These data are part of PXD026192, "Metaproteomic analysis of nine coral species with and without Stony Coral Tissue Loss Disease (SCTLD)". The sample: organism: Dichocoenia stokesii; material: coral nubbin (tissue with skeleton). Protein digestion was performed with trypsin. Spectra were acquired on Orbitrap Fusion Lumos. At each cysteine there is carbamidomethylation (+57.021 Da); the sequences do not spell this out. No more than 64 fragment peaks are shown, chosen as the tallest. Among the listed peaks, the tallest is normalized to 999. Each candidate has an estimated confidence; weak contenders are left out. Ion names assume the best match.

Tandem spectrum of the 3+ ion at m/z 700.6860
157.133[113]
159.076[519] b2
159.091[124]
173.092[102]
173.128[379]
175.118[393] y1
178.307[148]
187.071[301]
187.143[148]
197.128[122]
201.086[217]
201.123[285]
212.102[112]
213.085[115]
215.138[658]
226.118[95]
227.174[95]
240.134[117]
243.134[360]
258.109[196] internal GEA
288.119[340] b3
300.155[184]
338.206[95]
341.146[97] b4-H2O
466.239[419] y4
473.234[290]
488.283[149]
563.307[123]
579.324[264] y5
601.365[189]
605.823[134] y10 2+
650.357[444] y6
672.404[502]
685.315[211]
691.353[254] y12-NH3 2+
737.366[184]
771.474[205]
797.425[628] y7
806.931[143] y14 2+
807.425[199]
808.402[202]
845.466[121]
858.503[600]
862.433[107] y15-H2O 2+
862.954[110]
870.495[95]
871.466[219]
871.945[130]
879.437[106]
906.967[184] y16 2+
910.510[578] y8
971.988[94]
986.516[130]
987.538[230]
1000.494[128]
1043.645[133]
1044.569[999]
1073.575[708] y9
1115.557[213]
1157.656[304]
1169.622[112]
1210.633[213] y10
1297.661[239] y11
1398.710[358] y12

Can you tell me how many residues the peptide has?
Its length is 19 residues.

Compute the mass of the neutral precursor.
The value is 2099.036 Da, the product of (m/z − 1.00728) and 3.

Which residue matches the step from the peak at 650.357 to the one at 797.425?
Peak-to-peak difference 147.068; matches phenylalanine (F), residue mass 147.068.

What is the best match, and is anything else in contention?
TGEAETITSHYLFALGAYR
Probability: 99%
Competing matches: -

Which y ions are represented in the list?
y1, y4, y5, y6, y7, y8, y9, y10, y11, y12, y14 and y16.